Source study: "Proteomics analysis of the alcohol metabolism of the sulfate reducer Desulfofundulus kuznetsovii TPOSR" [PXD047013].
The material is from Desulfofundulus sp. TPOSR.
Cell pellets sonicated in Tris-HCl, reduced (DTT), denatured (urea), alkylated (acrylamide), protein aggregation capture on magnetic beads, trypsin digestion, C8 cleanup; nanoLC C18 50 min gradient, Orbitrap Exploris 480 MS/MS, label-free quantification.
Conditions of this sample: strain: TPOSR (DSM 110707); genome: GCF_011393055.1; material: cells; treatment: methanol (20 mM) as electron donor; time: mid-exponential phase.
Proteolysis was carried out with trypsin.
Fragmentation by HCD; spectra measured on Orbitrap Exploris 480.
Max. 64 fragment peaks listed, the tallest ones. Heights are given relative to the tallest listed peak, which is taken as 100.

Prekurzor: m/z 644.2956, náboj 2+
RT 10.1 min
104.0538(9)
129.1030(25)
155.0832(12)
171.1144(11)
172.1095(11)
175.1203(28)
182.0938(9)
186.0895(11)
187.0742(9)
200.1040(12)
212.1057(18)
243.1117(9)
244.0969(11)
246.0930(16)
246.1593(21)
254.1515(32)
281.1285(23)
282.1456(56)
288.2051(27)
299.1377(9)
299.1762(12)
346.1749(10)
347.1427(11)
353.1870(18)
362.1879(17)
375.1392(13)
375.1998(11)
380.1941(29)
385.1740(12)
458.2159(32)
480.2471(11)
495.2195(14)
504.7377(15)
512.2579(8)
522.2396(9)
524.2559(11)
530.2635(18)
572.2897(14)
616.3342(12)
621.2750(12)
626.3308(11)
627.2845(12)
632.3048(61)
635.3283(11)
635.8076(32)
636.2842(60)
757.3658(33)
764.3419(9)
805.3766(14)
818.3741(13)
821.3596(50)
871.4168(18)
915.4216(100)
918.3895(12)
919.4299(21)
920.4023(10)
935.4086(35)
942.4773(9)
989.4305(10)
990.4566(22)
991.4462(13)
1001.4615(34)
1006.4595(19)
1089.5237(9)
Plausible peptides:
  [Gln->pyro-Glu]-QAVANGQNM[Oxidation]EAR [99%]
Modifications: cyclisation to pyroglutamate on the N-terminus and oxidation on M9 | Calculated mass: 1286.5673 Da | Precursor error: +7.2 ppm | Bond coverage: 9 of 11 | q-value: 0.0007 | Source protein: Iron-containing alcohol dehydrogenase (GFC01_00315, A0A6N7IMC2) | Neutral mass: 1286.577 Da | Order taken from the database: Q1-V3
Fragment assignments:
104.0538(9) <imm. M>
129.1030(25) <n/a>
155.0832(12) <a2>
171.1144(11) <n/a>
172.1095(11) <n/a>
175.1203(28) <y1>
182.0938(9) <n/a>
186.0895(11) <n/a>
187.0742(9) <n/a>
200.1040(12) <n/a>
212.1057(18) <n/a>
243.1117(9) <internal-ANG>
244.0969(11) <n/a>
246.0930(16) <n/a>
246.1593(21) <y2>
254.1515(32) <a3>
281.1285(23) <n/a>
282.1456(56) <b3>
288.2051(27) <n/a>
299.1377(9) <n/a>
299.1762(12) <n/a>
346.1749(10) <n/a>
347.1427(11) <n/a>
353.1870(18) <b4>
362.1879(17) <n/a>
375.1392(13) <n/a>
375.1998(11) <y3>
380.1941(29) <n/a>
385.1740(12) <n/a>
458.2159(32) <n/a>
480.2471(11) <n/a>
495.2195(14) <y9-NH3^2>
504.7377(15) <n/a>
512.2579(8) <n/a>
522.2396(9) <y4>
524.2559(11) <b6>
530.2635(18) <n/a>
572.2897(14) <n/a>
616.3342(12) <n/a>
621.2750(12) <n/a>
626.3308(11) <n/a>
627.2845(12) <n/a>
632.3048(61) <n/a>
635.3283(11) <n/a>
635.8076(32) <n/a>
636.2842(60) <y5>
757.3658(33) <y7-CH4SO>
764.3419(9) <y6>
805.3766(14) <n/a>
818.3741(13) <n/a>
821.3596(50) <y7>
871.4168(18) <n/a>
915.4216(100) <n/a>
918.3895(12) <y8-NH3>
919.4299(21) <n/a>
920.4023(10) <n/a>
935.4086(35) <y8>
942.4773(9) <n/a>
989.4305(10) <y9-NH3>
990.4566(22) <n/a>
991.4462(13) <n/a>
1001.4615(34) <n/a>
1006.4595(19) <y9>
1089.5237(9) <n/a>